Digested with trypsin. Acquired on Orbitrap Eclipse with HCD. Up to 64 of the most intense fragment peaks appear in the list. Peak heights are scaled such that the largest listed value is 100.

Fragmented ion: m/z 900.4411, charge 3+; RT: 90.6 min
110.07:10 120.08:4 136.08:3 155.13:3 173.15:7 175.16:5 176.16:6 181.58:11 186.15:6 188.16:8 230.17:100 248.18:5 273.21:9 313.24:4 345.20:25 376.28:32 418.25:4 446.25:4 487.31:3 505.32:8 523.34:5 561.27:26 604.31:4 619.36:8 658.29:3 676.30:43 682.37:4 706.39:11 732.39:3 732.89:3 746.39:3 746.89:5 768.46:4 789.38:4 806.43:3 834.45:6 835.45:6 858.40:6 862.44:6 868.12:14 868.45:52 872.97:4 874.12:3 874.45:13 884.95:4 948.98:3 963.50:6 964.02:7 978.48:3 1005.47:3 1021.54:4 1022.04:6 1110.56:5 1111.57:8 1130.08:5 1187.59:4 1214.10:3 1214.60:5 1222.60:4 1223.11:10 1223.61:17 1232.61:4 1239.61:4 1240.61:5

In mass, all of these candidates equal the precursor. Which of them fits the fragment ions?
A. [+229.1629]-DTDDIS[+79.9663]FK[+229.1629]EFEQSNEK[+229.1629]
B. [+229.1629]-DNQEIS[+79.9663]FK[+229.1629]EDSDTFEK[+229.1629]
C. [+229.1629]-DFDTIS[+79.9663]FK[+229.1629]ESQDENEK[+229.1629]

(A)
A count of matched b and y ions gives 13 for A, 4 for B and 5 for C.

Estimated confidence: confident
Interpreted peaks: y1 = 376.28, y2 = 505.32, y3 = 619.36, y4 = 706.39, y5 = 834.45, y6 = 963.50, y7 = 1110.56, y8 = 1239.61, b1 = 345.20, b2 = 446.25, b3 = 561.27, b4 = 676.30, b5 = 789.38, y2-H2O = 487.31, b4-H2O = 658.29, b6-H3PO4 = 858.40, b7-H3PO4 = 1005.47, b9-H3PO4++ = 746.39, a2 = 418.25, Imm-F = 120.08, intact tag = 230.17, b9-H3PO4++ iso1 = 746.89, y5 iso1 = 835.45, y8 iso1 = 1240.61